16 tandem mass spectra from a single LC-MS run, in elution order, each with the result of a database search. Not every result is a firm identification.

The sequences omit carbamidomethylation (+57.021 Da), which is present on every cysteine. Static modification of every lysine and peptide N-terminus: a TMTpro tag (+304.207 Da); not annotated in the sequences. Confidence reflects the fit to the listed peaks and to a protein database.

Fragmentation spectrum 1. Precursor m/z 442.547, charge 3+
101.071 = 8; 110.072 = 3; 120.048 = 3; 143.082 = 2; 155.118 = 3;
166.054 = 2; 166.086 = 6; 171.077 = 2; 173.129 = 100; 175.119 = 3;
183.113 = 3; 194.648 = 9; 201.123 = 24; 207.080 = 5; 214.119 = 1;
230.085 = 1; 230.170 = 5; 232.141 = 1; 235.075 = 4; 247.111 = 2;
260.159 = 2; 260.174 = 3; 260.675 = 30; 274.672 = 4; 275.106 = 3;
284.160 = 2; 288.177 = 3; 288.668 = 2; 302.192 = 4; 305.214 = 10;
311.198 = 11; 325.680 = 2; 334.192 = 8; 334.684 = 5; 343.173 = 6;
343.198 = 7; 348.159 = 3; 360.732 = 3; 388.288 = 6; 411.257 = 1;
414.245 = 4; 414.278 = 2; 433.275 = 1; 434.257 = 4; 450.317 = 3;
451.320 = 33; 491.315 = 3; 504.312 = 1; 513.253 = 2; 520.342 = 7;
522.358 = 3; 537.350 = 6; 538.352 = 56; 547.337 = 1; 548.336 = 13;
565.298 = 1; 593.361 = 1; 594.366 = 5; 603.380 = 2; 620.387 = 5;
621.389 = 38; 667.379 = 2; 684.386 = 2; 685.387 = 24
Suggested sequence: EMM(ox)TSHNR
Estimated confidence: 0.85
Competing matches: none in contention
Share of listed intensity explained: 4%
Ions assigned: 305.214 intact tag, 434.257 b1, 110.072 imm H, 175.119 y1, 513.253 y4, 565.298 b2

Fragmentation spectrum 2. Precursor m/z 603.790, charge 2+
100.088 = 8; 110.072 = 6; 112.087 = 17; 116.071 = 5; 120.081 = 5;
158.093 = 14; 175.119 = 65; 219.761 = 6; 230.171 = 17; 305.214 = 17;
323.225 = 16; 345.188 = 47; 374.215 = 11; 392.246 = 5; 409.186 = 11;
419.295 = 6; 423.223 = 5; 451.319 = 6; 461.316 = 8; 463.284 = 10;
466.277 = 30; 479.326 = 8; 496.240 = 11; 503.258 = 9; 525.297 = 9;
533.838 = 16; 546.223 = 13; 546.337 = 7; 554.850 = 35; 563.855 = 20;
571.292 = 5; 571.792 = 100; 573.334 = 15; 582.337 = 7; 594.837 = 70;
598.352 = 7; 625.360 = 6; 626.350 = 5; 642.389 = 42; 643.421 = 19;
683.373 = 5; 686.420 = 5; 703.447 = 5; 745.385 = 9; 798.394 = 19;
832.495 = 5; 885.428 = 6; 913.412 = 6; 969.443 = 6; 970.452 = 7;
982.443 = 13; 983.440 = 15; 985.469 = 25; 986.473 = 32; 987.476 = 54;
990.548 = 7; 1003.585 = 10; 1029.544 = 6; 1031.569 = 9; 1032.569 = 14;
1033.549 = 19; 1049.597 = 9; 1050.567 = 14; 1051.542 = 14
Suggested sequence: SAYGDSM(ox)R
Estimated confidence: 0.90
Competing matches: none in contention
Share of listed intensity explained: 32%
Ions assigned: 571.792 prec-CH4SO²⁺, 175.119 y1, 345.188 y3-CH4SO, 798.394 b5, 305.214 intact tag, 112.087 imm R-NH3, 158.093 y1-NH3, 409.186 y3, 463.284 b2, 598.352 a3, 885.428 b6, 626.350 b3, 392.246 b1, 683.373 b4

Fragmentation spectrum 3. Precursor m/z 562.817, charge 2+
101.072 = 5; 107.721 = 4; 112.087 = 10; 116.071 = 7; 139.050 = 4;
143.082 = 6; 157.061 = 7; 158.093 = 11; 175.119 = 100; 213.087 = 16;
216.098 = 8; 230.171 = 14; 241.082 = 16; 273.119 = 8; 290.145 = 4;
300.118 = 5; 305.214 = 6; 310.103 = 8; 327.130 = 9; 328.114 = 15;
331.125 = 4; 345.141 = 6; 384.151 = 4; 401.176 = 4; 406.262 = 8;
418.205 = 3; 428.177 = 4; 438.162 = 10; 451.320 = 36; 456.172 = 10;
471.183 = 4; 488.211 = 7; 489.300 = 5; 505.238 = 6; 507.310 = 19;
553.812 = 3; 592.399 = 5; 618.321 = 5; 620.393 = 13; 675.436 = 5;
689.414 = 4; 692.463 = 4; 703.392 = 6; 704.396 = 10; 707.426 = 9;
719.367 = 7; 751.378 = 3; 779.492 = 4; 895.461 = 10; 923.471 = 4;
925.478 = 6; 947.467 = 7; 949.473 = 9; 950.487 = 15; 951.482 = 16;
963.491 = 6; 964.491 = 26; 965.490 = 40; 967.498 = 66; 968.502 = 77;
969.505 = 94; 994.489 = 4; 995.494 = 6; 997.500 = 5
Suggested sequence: TTISQDR
Estimated confidence: 0.99
Competing matches: none in contention
Share of listed intensity explained: 29%
Ions assigned: 175.119 y1, 507.310 b2, 620.393 b3, 158.093 y1-NH3, 112.087 imm R-NH3, 707.426 b4, 273.119 y2-NH3, 406.262 b1, 488.211 y4-NH3, 719.367 y6, 305.214 intact tag, 505.238 y4, 101.072 imm Q, 618.321 y5, 592.399 a3, 489.300 b2-H2O, 689.414 b4-H2O, 331.125 internal SQD, 290.145 y2, 401.176 y3-NH3, 553.812 prec-H2O²⁺, 418.205 y3

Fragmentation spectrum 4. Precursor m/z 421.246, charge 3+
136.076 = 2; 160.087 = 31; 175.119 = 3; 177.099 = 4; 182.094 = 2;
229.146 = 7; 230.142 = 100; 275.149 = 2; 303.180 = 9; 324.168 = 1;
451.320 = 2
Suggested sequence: RTDLPAER
Estimated confidence: 0.60
Competing matches: none in contention
Ions assigned: 175.119 y1

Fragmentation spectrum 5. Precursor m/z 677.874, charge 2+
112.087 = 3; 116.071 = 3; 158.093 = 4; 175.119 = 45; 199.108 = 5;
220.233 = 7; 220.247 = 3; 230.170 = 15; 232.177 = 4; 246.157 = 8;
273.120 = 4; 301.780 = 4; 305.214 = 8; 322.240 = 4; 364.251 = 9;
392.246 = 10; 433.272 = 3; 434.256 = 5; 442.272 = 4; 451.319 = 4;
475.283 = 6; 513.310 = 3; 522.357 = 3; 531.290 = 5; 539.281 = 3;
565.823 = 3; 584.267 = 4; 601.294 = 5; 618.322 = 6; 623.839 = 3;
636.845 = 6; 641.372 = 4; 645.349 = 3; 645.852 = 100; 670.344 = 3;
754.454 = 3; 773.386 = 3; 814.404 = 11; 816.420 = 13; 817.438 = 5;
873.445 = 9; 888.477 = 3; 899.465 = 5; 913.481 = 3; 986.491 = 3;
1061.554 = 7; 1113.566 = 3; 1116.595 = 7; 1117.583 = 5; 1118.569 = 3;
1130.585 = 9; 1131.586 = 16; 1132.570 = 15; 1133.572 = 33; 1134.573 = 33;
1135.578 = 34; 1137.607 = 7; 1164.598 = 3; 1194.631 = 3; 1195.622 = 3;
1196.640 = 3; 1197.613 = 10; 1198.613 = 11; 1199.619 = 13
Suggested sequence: HAQLPEEAR
Estimated confidence: 0.90
Competing matches: none in contention
Share of listed intensity explained: 16%
Ions assigned: 175.119 y1, 305.214 intact tag, 246.157 y2, 601.294 y5, 442.272 b1, 584.267 y5-NH3, 158.093 y1-NH3, 641.372 b3, 754.454 b4, 112.087 imm R-NH3, 913.481 y8, 513.310 b2

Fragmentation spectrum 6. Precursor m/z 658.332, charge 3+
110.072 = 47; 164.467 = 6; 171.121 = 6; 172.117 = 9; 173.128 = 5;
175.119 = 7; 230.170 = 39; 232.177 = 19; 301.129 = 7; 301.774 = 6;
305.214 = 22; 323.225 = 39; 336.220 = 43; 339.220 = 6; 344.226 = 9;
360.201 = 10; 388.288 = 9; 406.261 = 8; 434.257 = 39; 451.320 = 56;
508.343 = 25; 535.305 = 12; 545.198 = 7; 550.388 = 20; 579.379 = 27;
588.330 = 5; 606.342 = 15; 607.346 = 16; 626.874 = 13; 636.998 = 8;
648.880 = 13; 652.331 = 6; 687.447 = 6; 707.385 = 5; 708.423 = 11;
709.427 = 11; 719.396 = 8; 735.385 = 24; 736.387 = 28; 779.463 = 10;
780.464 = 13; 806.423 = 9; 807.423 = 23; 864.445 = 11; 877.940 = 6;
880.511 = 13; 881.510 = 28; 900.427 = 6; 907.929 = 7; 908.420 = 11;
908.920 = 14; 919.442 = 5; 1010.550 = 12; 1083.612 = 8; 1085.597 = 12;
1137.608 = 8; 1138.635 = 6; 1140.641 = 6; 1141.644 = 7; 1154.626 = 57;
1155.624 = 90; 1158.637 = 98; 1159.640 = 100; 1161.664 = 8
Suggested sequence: M(ox)EATDDESSHVK
Estimated confidence: 0.90
Competing matches: none in contention
Share of listed intensity explained: 15%
Ions assigned: 451.320 y1, 110.072 imm H, 305.214 intact tag, 550.388 y2, 344.226 y3²⁺, 636.998 prec-CH4SO³⁺, 687.447 y3, 652.331 b3, 588.330 b3-CH4SO
Likely co-fragmented peptide: ETAEAGK, charge 2, m/z 657.38; its peaks: 508.343 y2, 535.305 b2, 579.379 y3, 606.342 b3, 708.423 y4, 735.385 b4, 779.463 y5, 806.423 b5, 880.511 y6

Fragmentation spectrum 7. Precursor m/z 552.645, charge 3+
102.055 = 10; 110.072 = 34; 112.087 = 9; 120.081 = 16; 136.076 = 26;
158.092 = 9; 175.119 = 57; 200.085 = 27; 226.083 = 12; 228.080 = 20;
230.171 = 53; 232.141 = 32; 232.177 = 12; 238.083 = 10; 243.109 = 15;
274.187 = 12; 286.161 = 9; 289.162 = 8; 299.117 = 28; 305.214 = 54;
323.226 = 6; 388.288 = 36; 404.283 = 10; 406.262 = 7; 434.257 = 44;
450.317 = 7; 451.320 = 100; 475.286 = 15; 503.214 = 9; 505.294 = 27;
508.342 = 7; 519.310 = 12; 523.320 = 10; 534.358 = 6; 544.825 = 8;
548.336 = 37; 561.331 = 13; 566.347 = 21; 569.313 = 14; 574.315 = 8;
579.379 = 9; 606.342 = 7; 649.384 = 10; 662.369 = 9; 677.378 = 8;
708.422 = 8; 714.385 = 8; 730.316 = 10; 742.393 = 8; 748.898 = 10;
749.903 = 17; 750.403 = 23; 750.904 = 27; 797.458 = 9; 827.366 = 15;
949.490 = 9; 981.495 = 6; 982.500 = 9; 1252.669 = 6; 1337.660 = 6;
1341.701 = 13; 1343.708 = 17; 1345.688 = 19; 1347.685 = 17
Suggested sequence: VDSAEENKR
Estimated confidence: 0.90
Competing matches: none in contention
Share of listed intensity explained: 18%
Ions assigned: 175.119 y1, 305.214 intact tag, 569.313 y7²⁺, 519.310 b2, 102.055 imm E, 649.384 a4, 404.283 b1, 158.092 y1-NH3, 112.087 imm R-NH3, 677.378 b4, 606.342 b3

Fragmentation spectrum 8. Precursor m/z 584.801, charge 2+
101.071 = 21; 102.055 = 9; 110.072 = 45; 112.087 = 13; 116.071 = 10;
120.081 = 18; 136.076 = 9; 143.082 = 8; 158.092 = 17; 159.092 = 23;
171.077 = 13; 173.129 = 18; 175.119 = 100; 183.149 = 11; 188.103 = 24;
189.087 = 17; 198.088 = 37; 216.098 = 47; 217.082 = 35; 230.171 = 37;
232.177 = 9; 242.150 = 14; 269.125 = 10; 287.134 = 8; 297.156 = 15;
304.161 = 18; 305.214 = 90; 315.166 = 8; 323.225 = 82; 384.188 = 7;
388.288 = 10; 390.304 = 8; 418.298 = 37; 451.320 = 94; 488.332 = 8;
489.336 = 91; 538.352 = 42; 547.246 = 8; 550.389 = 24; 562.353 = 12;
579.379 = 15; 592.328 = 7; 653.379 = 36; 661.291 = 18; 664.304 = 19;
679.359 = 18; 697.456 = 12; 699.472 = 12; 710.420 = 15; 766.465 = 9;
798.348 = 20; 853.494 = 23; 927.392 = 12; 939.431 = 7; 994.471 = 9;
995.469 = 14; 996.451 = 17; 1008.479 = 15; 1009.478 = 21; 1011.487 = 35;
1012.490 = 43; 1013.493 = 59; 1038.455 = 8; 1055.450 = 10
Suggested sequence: AESSWER
Estimated confidence: 0.90
Competing matches: none in contention
Share of listed intensity explained: 21%
Ions assigned: 175.119 y1, 305.214 intact tag, 159.092 imm W, 664.304 y5, 304.161 y2, 679.359 b4, 158.092 y1-NH3, 112.087 imm R-NH3, 102.055 imm E, 994.471 b6, 287.134 y2-NH3, 592.328 b3

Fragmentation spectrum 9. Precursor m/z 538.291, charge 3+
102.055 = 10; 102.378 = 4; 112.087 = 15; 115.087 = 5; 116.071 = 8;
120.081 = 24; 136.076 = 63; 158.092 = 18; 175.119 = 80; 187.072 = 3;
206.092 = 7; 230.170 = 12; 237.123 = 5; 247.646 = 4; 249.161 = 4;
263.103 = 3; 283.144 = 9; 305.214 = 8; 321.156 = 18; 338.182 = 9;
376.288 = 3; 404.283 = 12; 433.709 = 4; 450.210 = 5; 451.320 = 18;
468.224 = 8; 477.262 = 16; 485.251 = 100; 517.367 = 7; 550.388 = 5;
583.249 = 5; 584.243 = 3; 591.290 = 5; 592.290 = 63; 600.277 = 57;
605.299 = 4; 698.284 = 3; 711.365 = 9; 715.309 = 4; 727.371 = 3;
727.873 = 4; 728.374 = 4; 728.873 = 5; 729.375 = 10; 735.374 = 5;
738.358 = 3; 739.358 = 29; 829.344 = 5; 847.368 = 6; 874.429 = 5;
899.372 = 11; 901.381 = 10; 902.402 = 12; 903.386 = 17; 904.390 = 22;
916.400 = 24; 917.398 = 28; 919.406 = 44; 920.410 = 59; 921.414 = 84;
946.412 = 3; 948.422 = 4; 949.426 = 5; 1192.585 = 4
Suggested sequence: VLTEENEYRR
Estimated confidence: 0.95
Competing matches: none in contention
Share of listed intensity explained: 24%
Ions assigned: 175.119 y1, 136.076 imm Y, 158.092 y1-NH3, 477.262 y3-NH3, 112.087 imm R-NH3, 404.283 b1, 102.055 imm E, 711.365 b9-NH3²⁺, 305.214 intact tag, 517.367 b2, 247.646 y3²⁺, 605.299 y9²⁺, 433.709 y6²⁺, 376.288 a1

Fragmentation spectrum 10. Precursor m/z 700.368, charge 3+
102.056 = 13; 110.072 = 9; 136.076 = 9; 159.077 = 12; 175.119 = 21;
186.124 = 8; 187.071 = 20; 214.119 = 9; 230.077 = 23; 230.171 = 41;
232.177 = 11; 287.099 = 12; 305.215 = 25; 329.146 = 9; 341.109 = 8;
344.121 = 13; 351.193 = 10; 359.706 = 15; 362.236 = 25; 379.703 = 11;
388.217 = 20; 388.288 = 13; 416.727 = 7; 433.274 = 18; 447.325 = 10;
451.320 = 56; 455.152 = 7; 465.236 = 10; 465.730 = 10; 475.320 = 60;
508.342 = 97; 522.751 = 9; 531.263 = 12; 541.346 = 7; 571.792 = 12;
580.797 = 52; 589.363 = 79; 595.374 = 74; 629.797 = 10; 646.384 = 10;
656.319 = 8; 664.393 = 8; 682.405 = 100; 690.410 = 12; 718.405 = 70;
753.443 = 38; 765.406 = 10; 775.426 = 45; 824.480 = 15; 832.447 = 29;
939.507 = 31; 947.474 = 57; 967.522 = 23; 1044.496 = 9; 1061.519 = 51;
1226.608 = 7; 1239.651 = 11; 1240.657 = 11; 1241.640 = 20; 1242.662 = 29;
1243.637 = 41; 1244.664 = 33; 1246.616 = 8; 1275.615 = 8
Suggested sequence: GLNEGGDNVDAASSGK
Estimated confidence: 0.99
Competing matches: none in contention
Share of listed intensity explained: 66%
Ions assigned: 682.405 y4, 508.342 y2, 589.363 b3, 595.374 y3, 718.405 b4, 475.320 b2, 947.474 b7, 451.320 y1, 1061.519 b8, 775.426 b5, 753.443 y5, 939.507 y7, 832.447 b6, 305.215 intact tag, 362.236 b1, 230.077 internal DN, 187.071 internal EG, 824.480 y6, 102.056 imm E, 344.121 internal GGDN, 159.077 internal AS, 287.099 internal GDN, 690.410 a4, 447.325 a2, 329.146 internal DNV, 214.119 internal NV, 1044.496 b8-NH3, 186.124 internal NV-CO, 664.393 y4-H2O, 1275.615 b10

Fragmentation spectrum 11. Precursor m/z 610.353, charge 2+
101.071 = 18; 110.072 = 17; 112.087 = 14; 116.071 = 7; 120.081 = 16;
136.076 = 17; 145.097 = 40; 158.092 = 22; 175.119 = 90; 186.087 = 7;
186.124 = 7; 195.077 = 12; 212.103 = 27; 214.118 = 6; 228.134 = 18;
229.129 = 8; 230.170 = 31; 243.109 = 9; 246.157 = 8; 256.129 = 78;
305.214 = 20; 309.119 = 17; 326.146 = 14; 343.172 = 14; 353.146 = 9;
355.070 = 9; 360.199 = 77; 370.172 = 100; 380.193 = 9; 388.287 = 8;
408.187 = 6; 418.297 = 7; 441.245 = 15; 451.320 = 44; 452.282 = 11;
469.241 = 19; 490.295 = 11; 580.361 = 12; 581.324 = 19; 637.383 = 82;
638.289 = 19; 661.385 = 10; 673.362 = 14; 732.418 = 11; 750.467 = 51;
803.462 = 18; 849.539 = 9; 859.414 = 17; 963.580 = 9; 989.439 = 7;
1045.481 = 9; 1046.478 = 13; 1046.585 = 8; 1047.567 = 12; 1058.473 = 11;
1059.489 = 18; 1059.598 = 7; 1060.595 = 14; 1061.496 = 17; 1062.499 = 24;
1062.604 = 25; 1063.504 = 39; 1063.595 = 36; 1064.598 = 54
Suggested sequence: LENAAIER
Estimated confidence: 0.90
Competing matches: none in contention
Share of listed intensity explained: 15%
Ions assigned: 175.119 y1, 158.092 y1-NH3, 305.214 intact tag, 803.462 b5, 112.087 imm R-NH3, 673.362 y6, 732.418 b4, 661.385 b3, 418.297 b1

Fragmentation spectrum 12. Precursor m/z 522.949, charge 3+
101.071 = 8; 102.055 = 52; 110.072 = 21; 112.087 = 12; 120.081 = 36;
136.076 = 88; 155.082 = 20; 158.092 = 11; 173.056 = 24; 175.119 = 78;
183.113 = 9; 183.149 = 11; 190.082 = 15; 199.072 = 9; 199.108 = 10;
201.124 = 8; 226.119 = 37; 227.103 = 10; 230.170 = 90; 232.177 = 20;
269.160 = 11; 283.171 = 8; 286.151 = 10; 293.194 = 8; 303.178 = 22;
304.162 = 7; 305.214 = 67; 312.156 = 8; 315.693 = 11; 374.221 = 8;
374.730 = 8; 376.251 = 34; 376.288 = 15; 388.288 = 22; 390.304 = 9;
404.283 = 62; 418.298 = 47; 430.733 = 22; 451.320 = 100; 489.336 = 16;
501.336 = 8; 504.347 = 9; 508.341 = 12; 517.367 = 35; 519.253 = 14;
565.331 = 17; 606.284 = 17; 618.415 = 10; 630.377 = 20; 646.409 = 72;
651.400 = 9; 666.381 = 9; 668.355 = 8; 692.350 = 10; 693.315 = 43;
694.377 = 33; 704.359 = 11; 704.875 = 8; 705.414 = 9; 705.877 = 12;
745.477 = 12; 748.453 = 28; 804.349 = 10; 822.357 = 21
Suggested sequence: VIEVESSSEQR
Estimated confidence: 0.99
Competing matches: none in contention
Share of listed intensity explained: 38%
Ions assigned: 175.119 y1, 646.409 b3, 305.214 intact tag, 404.283 b1, 102.055 imm E, 693.315 y6, 517.367 b2, 303.178 y2, 822.357 y7, 606.284 y5, 376.288 a1, 519.253 y4, 112.087 imm R-NH3, 745.477 b4, 158.092 y1-NH3, 286.151 y2-NH3, 618.415 a3, 804.349 y7-H2O, 101.071 imm Q

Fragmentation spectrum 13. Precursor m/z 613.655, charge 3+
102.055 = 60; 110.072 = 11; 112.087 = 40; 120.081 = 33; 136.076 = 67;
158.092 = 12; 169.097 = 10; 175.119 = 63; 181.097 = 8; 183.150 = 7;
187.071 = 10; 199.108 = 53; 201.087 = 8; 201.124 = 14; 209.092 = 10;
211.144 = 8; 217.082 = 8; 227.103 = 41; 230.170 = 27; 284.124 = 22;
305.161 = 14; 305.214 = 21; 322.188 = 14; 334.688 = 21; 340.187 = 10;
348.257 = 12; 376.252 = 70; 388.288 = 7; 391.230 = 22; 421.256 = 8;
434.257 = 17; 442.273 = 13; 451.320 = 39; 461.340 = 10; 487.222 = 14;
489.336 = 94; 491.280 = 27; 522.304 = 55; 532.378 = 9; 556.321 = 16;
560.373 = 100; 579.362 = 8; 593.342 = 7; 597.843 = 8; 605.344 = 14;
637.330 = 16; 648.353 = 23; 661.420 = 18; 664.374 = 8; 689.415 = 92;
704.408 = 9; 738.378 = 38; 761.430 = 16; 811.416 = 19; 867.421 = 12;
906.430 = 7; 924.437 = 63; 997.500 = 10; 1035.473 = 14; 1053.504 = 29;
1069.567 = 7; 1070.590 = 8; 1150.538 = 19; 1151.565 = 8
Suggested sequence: ALAEPEGETDTVFR
Estimated confidence: 0.99
Competing matches: none in contention
Share of listed intensity explained: 68%
Ions assigned: 560.373 b3, 489.336 b2, 689.415 b4, 376.252 b1, 175.119 y1, 924.437 y8, 102.055 imm E, 522.304 y4, 199.108 internal EP-CO, 227.103 internal EP, 112.087 imm R-NH3, 738.378 y6, 120.081 imm F, 284.124 internal PEG, 305.214 intact tag, 1150.538 y10, 661.420 a4, 637.330 y5, 305.161 y2-NH3, 322.188 y2, 201.124 internal TV, 1035.473 y9-H2O, 348.257 a1, 158.092 y1-NH3, 867.421 y7, 187.071 internal EG, 461.340 a2, 209.092 internal EP-H2O, 532.378 a3, 421.256 y3, 217.082 internal TD, 201.087 internal AE, 906.430 y8-H2O

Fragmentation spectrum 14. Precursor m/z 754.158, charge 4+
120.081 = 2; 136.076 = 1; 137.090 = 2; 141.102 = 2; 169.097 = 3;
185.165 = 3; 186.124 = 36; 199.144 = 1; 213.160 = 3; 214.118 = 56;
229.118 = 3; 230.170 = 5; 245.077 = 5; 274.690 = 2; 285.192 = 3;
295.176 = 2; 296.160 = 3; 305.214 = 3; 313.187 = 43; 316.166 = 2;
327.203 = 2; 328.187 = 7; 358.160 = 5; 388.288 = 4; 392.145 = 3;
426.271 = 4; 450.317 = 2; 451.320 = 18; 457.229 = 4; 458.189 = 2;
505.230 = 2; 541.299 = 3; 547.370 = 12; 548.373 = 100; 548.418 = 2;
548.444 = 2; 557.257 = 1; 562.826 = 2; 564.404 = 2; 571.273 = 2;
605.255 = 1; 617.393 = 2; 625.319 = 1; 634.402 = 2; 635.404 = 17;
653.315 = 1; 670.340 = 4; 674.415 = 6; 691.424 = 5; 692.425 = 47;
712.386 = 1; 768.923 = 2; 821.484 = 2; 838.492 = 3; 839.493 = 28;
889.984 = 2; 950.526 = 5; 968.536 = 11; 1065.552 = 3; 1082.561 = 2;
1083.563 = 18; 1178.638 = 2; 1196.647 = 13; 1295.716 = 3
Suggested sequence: EEEKPDSILEEPEDSNIK
Estimated confidence: 0.90
Competing matches: none in contention
Share of listed intensity explained: 6%
Ions assigned: 451.320 y1, 305.214 intact tag, 768.923 b8²⁺, 562.826 b4²⁺, 564.404 y2, 889.984 b10²⁺, 712.386 b7²⁺

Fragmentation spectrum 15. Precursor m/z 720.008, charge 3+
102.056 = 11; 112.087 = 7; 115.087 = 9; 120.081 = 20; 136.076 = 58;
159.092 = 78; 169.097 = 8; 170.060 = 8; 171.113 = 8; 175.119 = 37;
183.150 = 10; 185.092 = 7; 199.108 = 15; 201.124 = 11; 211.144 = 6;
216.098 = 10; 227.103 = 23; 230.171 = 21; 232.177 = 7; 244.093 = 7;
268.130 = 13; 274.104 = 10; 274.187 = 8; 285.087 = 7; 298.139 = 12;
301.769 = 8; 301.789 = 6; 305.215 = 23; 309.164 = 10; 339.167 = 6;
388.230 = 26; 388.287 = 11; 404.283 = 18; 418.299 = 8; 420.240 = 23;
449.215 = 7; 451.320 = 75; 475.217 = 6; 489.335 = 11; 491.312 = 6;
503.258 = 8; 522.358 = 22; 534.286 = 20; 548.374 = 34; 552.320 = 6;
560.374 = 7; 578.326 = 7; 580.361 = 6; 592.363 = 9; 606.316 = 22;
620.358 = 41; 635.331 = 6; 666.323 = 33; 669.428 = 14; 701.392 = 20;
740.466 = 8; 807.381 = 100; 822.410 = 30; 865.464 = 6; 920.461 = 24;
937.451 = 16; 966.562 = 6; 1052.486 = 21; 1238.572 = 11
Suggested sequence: GGDTGDIWDDGVYDNVR
Estimated confidence: 0.99
Competing matches: none in contention
Share of listed intensity explained: 43%
Ions assigned: 807.381 b6, 159.092 imm W, 136.076 imm Y, 175.119 y1, 666.323 y5, 822.410 y7, 388.230 y3, 920.461 b7, 305.215 intact tag, 534.286 b3, 937.451 y8, 274.104 internal GDT, 503.258 y4, 274.187 y2, 112.087 imm R-NH3, 635.331 b4

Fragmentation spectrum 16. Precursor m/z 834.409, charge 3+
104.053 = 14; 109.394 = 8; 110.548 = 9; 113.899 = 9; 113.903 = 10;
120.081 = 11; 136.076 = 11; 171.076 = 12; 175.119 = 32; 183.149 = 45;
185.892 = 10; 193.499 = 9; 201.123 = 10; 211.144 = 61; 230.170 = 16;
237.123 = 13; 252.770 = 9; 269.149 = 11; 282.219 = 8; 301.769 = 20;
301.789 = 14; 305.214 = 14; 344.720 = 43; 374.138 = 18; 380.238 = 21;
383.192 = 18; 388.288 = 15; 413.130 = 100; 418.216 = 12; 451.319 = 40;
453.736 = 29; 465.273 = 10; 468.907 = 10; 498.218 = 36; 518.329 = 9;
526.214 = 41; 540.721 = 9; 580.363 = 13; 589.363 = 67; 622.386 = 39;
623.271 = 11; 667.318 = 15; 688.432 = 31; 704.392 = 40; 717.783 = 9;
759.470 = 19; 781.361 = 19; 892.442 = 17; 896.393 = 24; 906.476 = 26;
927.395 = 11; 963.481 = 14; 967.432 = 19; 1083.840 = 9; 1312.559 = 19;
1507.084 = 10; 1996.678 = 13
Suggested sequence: AAAAVASTLESEEADNGGGYSAR
Estimated confidence: 0.90
Competing matches: none in contention
Share of listed intensity explained: 23%
Ions assigned: 589.363 b4, 175.119 y1, 688.432 b5, 896.393 y9, 781.361 y8, 967.432 y10, 1312.559 y13, 759.470 b6, 667.318 y7, 305.214 intact tag, 136.076 imm Y, 518.329 b3

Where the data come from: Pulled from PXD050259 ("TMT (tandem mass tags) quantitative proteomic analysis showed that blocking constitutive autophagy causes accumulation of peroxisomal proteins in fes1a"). The sample was obtained from Arabidopsis thaliana. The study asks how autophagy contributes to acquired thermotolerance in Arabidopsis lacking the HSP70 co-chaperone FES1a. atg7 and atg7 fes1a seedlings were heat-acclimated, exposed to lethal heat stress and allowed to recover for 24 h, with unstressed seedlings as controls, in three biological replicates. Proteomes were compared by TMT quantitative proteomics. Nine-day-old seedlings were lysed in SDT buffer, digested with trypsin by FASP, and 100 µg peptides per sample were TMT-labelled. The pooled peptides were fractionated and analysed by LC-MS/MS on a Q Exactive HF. Conditions of this sample: material: seedlings; medium: MS solid medium. Digested with trypsin. Instrument: Q Exactive HF, HCD.